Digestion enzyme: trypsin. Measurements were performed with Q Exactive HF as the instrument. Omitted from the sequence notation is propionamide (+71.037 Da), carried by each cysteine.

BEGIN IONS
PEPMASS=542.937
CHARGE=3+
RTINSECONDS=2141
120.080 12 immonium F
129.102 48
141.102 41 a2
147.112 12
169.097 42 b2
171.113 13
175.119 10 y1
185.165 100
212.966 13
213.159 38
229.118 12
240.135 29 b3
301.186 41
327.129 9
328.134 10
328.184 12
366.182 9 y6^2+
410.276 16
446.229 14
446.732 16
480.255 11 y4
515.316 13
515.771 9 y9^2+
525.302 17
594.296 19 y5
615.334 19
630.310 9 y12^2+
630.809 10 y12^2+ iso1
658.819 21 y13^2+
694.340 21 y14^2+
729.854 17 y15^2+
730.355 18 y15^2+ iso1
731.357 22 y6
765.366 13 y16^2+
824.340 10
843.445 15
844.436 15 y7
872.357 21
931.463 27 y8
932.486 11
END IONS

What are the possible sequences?
PAAAGGGDVSLHNFSAR (very strong, 99%)

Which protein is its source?
Proteasome assembly chaperone 4 (PSMG4, F1MDD0), residues 4 to 20.